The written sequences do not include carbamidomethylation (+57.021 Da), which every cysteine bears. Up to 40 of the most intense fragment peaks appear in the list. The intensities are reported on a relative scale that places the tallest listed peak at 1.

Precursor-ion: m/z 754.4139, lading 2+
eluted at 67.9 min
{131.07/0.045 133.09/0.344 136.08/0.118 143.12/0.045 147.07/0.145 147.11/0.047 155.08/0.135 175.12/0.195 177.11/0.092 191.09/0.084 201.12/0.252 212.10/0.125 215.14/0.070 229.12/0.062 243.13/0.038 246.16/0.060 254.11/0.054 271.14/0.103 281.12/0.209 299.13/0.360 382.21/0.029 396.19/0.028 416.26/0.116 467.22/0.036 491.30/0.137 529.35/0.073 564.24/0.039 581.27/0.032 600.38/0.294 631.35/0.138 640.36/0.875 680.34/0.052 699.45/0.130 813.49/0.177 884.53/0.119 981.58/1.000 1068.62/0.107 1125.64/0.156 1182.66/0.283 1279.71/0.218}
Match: DIPGGSPANVALGLAR
Estimated confidence: 99%
Intensity explained: 77%; Residues whose order the peaks leave open: D1-I2, G13-L14
What each peak is:
ion	m/z
y1	175.12
y2	246.16
y4	416.26
y5	529.35
y6	600.38
y7	699.45
y8	813.49
y9	884.53
y10	981.58
y10^2+	491.30
y11	1068.62
y12	1125.64
y13	1182.66
y14	1279.71
y14^2+	640.36
b2	229.12
y14-H2O^2+	631.35
a2	201.12
int PG	155.08
int PGG	212.10
int PGGS	299.13
int PANV	382.21
int PGGSP	396.19
int PGGSPA	467.22

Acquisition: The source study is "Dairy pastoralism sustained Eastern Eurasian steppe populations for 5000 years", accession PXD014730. Experimental condition: organism: Homo sapiens (ancient); material: dental calculus; extract: demineralized, SP3 protein extraction. Cleavage enzyme: trypsin. Instrument of acquisition: Q Exactive.